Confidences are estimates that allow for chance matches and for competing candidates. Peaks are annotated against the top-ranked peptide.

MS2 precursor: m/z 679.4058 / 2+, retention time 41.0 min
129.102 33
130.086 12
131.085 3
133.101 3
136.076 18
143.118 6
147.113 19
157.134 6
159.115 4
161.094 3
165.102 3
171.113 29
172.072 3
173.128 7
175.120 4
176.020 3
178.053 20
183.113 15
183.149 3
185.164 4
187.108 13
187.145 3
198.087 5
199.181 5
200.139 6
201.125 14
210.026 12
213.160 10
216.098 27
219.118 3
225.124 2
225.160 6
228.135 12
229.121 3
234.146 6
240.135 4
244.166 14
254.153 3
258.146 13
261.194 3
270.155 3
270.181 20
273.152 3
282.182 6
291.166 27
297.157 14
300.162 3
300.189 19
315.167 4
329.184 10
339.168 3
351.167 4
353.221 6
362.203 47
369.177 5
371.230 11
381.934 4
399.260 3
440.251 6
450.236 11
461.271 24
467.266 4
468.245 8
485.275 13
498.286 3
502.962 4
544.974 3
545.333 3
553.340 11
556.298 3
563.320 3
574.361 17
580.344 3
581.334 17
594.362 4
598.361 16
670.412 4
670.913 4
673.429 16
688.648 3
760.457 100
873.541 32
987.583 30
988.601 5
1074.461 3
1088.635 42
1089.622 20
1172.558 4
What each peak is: 129.102 [y1-H2O], 130.086 [y1-NH3], 143.118 [a2], 147.113 [y1], 159.115 [SV-CO internal], 171.113 [b2], 173.128 [VT-CO internal], 183.113 [VT-H2O internal], 185.164 [VL-CO internal], 187.108 [SV internal], 198.087 [TN-H2O internal], 200.139 [NI-CO internal], 201.125 [VT internal], 213.160 [VL internal], 216.098 [TN internal], 228.135 [NI internal], 234.146 [y2], 240.135 [GVT-H2O internal], 258.146 [GVT internal], 270.181 [b3], 273.152 [y3-H2O], 291.166 [y3], 297.157 [VTN-H2O internal], 315.167 [VTN internal], 329.184 [TNI internal], 353.221 [b4-H2O], 362.203 [y4], 371.230 [b4], 399.260 [SVLV internal], 461.271 [y5], 467.266 [b5-H2O], 468.245 [b5-NH3], 485.275 [b5], 574.361 [y6], 580.344 [b6-H2O], 581.334 [b6-NH3], 594.362 [y12^2+], 598.361 [b6], 670.412 [precursor-H2O^2+], 670.913 [precursor-H2O^2+ 13C], 673.429 [y7], 760.457 [y8], 873.541 [y9], 987.583 [y10], 1088.635 [y11]
Potential peptides:
* LGVTNISVLVAGSK: high
Modifications: none
Precursor error: -0.5 ppm
Share of listed intensity explained: 74%
Backbone bonds with an ion: 12 of 13
Measured neutral mass: 1356.797 Da
Stretches of unproven order: L1-G2

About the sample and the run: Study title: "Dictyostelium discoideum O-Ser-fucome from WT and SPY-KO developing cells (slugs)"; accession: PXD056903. Source organism: Dictyostelium discoideum. O-fucosylated proteins of Dictyostelium discoideum slugs were captured by immunoprecipitation with anti-O-Ser-fucose antibodies. Wild-type AX3 was compared with a spy knockout lacking the O-fucosyltransferase, using three biological replicates with three technical replicates each. Experimental condition: strain: AX3; genotype: wild type; treatment: immunoprecipitation with anti-O-Ser-fucose antibody; extract: anti-FOS immunoprecipitate. Digest: trypsin. Fragmentation was carried out by HCD, with Q Exactive Plus as the instrument.